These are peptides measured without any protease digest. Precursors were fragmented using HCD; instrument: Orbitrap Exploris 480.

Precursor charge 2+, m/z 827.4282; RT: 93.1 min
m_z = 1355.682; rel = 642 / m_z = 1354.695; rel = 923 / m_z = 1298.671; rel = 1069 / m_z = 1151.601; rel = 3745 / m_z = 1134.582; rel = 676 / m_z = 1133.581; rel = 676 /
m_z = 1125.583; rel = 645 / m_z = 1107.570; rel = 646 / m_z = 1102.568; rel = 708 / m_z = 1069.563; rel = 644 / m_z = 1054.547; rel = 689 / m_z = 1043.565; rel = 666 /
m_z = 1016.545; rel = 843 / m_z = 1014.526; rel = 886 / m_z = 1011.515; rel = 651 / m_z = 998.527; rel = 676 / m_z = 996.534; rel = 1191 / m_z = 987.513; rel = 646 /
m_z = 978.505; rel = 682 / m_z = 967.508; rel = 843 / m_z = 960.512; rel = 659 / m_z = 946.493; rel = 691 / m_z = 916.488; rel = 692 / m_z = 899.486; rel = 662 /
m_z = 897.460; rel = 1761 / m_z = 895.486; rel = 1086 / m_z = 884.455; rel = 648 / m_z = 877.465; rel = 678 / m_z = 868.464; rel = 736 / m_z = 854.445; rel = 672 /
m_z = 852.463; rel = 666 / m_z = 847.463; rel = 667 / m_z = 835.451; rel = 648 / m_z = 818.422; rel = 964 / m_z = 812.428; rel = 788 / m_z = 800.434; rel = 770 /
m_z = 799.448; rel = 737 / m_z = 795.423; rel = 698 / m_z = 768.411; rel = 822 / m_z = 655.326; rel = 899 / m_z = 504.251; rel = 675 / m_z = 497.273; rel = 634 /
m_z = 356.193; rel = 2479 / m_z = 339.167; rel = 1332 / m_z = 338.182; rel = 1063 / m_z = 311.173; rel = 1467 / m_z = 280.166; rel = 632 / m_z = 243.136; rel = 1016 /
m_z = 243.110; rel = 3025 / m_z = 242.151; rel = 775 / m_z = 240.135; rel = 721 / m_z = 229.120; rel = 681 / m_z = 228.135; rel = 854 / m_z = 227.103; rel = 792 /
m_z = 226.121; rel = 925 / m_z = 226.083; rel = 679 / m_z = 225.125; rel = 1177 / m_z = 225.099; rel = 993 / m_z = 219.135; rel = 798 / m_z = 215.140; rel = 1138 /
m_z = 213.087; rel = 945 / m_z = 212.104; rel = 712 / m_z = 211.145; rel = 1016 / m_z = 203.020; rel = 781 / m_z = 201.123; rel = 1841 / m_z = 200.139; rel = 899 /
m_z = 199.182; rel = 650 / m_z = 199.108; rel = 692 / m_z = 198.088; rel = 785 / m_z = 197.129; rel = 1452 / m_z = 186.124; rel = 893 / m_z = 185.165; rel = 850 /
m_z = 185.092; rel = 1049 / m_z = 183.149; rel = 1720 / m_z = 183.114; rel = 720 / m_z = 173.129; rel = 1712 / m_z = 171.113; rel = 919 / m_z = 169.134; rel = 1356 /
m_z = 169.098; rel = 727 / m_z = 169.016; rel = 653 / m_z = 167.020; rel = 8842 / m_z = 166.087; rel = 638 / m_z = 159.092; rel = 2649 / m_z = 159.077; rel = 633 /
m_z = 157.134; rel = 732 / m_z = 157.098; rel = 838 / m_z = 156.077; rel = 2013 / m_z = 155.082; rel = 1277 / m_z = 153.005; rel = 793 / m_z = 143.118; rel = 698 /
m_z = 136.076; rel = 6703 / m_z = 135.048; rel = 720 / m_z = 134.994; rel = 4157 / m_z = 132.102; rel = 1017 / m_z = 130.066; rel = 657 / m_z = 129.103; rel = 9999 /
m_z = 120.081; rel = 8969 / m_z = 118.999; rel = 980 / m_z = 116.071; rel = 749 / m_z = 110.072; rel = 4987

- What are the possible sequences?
  QNIFPSLDELIEVH
Estimated probability: 99%

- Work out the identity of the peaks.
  {"110.072": "imm. H", "120.081": "imm. F", "156.077": "y1", "225.099": "b2-H2O", "226.083": "b2-NH3", "243.110": "b2", "338.182": "b3-H2O", "339.167": "b3-NH3", "356.193": "b3", "497.273": "y4", "800.434": "b7", "818.422": "parent-H2O²⁺", "897.460": "b8-H2O", "967.508": "y8", "1054.547": "y9", "1133.581": "y10-H2O", "1134.582": "y10-H2O+i", "1151.601": "y10", "1298.671": "y11"}

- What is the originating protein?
  Rho guanine nucleotide exchange factor 1 (ARHGEF1, Q92888, Homo sapiens), residues 458 to 471.

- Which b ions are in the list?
  b2, b3 and b7.

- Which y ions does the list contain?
  y1, y4, y8, y9, y10 and y11.